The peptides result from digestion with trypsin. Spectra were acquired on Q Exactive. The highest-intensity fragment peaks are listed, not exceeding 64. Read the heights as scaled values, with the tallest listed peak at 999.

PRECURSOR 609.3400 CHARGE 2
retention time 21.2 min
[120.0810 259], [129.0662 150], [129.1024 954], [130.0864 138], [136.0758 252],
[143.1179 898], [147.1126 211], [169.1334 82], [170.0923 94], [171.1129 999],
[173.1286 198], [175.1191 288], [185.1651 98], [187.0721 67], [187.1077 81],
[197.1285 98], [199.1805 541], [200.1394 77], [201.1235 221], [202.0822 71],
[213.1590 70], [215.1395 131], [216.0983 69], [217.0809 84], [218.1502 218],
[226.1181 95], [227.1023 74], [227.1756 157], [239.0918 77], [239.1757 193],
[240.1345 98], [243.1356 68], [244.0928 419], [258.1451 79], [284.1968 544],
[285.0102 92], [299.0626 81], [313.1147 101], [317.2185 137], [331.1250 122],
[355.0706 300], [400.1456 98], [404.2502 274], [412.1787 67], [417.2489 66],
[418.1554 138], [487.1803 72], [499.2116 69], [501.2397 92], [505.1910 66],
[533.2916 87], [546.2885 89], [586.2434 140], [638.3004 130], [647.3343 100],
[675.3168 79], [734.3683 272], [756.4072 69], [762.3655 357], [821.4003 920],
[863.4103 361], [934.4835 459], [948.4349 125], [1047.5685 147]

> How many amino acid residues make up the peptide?
Peptide length = 12 residues.

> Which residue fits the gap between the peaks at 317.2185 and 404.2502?
The residue matching the gap of 87.0317 is serine (S), residue mass 87.0320.

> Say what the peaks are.
ion	m/z
y1-H2O	129.1024
y1-NH3	130.0864
a2	143.1179
y1	147.1126
b2	171.1129
int(VI-CO)	185.1651
int(SV)	187.1077
int(IL-CO)	199.1805
y2-H2O	200.1394
y2-NH3	201.1235
int(SN)	202.0822
int(VI)	213.1590
int(ES)	217.0809
y2	218.1502
int(IL)	227.1756
int(SVA-H2O)	240.1345
int(SVA)	258.1451
b3	284.1968
int(SNE-H2O)	313.1147
y3	317.2185
int(SNE)	331.1250
y4	404.2502
int(SSNE)	418.1554
y5	533.2916
y6	647.3343
y7	734.3683
y8	821.4003
y9	934.4835
y10	1047.5685

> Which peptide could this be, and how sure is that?
AVILSSNESVAK
Chance of being right: 0.99
Likely co-fragmented peptide: AGDLTSEELER, charge 2, m/z 610.29; its peaks: b2 129.0662, y1 175.1191, b3 244.0928, y3 417.2489, y4 546.2885, y6 762.3655, y7 863.4103